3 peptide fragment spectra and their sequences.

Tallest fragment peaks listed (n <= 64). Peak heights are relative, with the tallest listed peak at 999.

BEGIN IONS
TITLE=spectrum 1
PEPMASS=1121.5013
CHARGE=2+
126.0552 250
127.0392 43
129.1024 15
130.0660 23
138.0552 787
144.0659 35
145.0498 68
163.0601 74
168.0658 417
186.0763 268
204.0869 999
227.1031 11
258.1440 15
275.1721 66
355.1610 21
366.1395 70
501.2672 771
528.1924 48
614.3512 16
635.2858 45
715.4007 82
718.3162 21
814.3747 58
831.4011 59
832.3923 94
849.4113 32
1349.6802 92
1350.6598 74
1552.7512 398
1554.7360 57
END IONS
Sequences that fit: {"FMEN[+892.3172]ITIPEQK": "probable, 90%"}
Monoisotopic mass: 2240.9869 Da
Annotation: 204.0869 HexNAc | 138.0552 HexNAc fragment | 501.2672 y4+ | 168.0658 HexNAc-2H2O | 1552.7512 Y1+ | 186.0763 HexNAc-H2O | 832.3923 b7-NH3+ | 1349.6802 Y0+ | 715.4007 y6+ | 366.1395 HexHexNAc | 275.1721 y2+ | 831.4011 b7-H2O+ | 528.1924 Hex2HexNAc | 635.2858 b5+ | 144.0659 HexNAc fragment | 849.4113 b7+ | 355.1610 int(PEQ) | 614.3512 y5+ | 129.1024 y1-H2O+ | 258.1440 y2-NH3+ | 227.1031 int(PE)

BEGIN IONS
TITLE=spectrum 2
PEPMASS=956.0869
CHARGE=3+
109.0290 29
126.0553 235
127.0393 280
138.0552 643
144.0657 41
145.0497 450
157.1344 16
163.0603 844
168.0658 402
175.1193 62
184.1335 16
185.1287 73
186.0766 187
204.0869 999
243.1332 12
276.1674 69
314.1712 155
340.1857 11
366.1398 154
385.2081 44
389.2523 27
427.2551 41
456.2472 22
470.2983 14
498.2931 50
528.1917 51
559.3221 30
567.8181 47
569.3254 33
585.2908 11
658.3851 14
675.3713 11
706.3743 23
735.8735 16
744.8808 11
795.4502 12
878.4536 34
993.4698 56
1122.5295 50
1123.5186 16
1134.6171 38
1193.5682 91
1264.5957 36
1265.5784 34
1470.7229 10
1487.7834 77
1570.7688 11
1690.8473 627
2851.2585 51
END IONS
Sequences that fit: {"LAELAAEDTAN[+1378.4757]ITR": "probable, 90%"}
Monoisotopic mass: 2865.2384 Da
Annotation: 204.0869 HexNAc | 138.0552 HexNAc fragment | 1690.8473 Y1+ | 168.0658 HexNAc-2H2O | 186.0766 HexNAc-H2O | 314.1712 b3+ | 366.1398 HexHexNAc | 1487.7834 Y0+ | 185.1287 b2+ | 276.1674 y2+ | 175.1193 y1+ | 528.1917 Hex2HexNAc | 498.2931 b5+ | 385.2081 int(AELA) | 427.2551 b4+ | 144.0657 HexNAc fragment | 569.3254 b6+ | 389.2523 y3+ | 157.1344 a2+ | 470.2983 a5+ | 243.1332 int(EL)

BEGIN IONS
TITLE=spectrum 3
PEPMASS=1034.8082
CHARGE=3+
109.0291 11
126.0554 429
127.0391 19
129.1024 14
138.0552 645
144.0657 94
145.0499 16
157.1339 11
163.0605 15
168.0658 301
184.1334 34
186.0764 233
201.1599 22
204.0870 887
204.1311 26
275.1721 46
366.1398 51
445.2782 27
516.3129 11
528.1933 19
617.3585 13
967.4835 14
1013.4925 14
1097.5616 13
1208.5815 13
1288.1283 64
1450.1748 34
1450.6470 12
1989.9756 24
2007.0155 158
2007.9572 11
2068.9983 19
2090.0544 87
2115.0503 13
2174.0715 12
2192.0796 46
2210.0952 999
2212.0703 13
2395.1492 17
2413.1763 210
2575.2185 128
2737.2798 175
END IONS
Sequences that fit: {"ALTGAETAEFRN[+1095.3966]ETAGIAGK": "probable, 90%"}
Monoisotopic mass: 3101.4035 Da
Annotation: 2210.0952 Y1+ | 204.0870 HexNAc | 138.0552 HexNAc fragment | 168.0658 HexNAc-2H2O | 186.0764 HexNAc-H2O | 2413.1763 Y2+ | 2737.2798 Y4+ | 2007.0155 Y0+ | 2575.2185 Y3+ | 144.0657 HexNAc fragment | 1288.1283 Y3++ | 366.1398 HexHexNAc | 275.1721 y3+ | 1450.1748 Y5++ | 445.2782 y5+ | 204.1311 y2+ | 528.1933 Hex2HexNAc | 129.1024 y1-H2O+ | 617.3585 y7+ | 516.3129 y6+ | 157.1339 a2+

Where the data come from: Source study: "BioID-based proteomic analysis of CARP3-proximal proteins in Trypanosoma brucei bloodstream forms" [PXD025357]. Derived from Trypanosoma brucei. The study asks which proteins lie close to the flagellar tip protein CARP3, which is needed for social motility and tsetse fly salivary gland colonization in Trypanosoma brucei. BioID streptavidin enrichment; short SDS-PAGE single band, reduction, alkylation, in-gel trypsin digest; nanoLC C18 108 min gradient on Q Exactive, positive mode, top-12 data-dependent HCD. Protease used: trypsin. Acquired on Q Exactive. Fragments with a clear isotope pattern were recalculated as singly charged ions.